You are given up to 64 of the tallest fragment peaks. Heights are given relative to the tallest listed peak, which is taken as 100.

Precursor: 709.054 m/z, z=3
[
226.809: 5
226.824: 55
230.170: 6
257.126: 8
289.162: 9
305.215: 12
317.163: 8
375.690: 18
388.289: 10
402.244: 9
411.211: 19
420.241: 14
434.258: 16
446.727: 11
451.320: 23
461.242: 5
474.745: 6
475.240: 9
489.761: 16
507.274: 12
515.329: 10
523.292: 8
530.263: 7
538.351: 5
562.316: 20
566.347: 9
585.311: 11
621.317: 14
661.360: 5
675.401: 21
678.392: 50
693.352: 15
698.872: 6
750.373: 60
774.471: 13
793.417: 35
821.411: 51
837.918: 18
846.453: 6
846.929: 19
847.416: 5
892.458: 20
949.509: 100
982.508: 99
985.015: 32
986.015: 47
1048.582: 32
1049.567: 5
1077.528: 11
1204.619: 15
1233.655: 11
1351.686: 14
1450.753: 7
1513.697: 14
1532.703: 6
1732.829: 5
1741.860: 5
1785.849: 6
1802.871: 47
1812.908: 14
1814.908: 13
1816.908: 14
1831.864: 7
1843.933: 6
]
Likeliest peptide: (+304.21)-EQIVFPEINYDK(+304.21) with a sodium ion in place of a proton (+21.982 Da); the site is not settled, 40%
Assignments: 451.320 y_1; 566.347 y_2; 1204.619 y_7; 1351.686 y_8; 1450.753 y_9; 846.453 y_11 2+; 434.258 b_1; 562.316 b_2; 675.401 b_3; 774.471 b_4; 305.215 tag ion

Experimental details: Enzymatic digestion was performed using trypsin. Source instrument: Orbitrap Fusion Lumos.